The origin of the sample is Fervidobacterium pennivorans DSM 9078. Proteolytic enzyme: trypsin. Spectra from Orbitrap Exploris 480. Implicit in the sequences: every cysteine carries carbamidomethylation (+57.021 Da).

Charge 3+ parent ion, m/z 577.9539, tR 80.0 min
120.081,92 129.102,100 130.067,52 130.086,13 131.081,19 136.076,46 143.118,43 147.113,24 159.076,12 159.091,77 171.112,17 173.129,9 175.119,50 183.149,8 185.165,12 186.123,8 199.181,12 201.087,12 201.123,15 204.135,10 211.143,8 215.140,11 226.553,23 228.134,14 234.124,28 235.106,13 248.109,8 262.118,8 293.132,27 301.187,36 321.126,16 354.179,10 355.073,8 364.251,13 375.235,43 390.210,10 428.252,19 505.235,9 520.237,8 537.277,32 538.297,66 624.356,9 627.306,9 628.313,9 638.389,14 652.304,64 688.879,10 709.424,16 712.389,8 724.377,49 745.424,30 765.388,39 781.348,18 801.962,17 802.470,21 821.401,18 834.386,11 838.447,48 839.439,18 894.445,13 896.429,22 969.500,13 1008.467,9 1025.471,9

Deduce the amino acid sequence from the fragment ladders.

Precursor m/z = 577.9539, charge = 3+, neutral mass = 1730.840 Da.

y ions: C-terminus first, starting mass water plus a proton (19.018):
y1 175.119: +156.101 = R
y3 375.235: +200.116 = maybe L/I + S, or T + V; order not shown
y4 538.297: +163.062 = Y
y5 724.377: +186.080 = W
Last y -> MH+ (whole peptide): 1007.47 = unidentified residues

b ladder (N-terminus first), start = proton (1.007):
b2 262.118: +261.111 = maybe F + N; order not shown
b3 390.210: +128.092 = K
b4 505.235: +115.025 = D
b5 652.304: +147.069 = F
b6 781.348: +129.044 = E
b7 894.445: +113.097 = L/I

The complement of y 724.377 lies 114.03 from b 894.445: N

Sequence with mass gaps: [261.111]KDFELNWY[200.116]R. I and L are not distinguished.

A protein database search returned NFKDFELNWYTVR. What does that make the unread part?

- NF: calculated 261.111, observed 261.111
- TV: calculated 200.116, observed 200.116
The peptide's calculated mass is 1730.842 Da.

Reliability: high
Peak assignments:
120.081: immonium F
136.076: immonium Y
159.091: immonium W
173.129: int(TV-28)
175.119: y1
201.123: int(TV)
228.134: int(LN)
234.124: a2
262.118: b2
354.179: y5-17^2
375.235: y3
390.210: b3
505.235: b4
520.237: int(KDFE)
538.297: y4
652.304: b5
724.377: y5
781.348: b6
821.401: y6-17
894.445: b7
1008.467: b8